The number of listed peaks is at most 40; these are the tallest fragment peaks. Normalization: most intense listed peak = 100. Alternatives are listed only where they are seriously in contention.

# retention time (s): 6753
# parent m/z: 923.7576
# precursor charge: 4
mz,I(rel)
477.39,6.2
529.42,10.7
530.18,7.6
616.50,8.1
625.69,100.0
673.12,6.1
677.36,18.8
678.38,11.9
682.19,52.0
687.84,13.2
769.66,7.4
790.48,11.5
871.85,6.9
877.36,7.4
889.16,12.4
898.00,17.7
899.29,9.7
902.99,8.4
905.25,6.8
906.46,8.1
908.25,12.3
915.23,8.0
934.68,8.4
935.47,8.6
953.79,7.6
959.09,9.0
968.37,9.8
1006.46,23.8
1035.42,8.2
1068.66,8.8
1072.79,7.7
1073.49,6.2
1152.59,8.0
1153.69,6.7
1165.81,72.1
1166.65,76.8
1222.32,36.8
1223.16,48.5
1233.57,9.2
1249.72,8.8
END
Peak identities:
y_2: 477.39
y_4: 677.36
y_5: 790.48
y_8: 1152.59
y_9: 1249.72
y_9 2+: 625.69
y_10 2+: 682.19
b_5 2+: 529.42
b_10 2+: 877.36
b_11 2+: 934.68
b_15 2+: 1165.81
b_16 2+: 1222.32
b_20 3+: 968.37
y_8 isotope: 1153.69
Interpretation: (tmt)-FIPLK(tmt)PC(cam)FYQDFEADIPPQHLSLTK(tmt), near certain
Theoretical neutral mass: 3691.0092 Da | Mass error: -2.2 ppm | Bonds covered: 9 of 24 | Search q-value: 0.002 | Protein match: Secretory carrier-associated membrane protein 5 (Scamp5, Q9JKD3) | Position in protein: 14-38 | Protein's organism: Mus musculus | Order taken from the database: F1-K5, P6-Q10, F12-D15, P18-H20, S22-L23, T24-K25

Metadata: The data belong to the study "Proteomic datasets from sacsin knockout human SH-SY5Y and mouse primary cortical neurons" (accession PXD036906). Organism: Mus musculus. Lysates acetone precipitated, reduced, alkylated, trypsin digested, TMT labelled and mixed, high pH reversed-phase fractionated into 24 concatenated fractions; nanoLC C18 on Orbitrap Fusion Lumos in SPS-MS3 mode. Protease: trypsin. Peptide fragmentation: CID. Fragment m/z values are accurate only to about 0.5.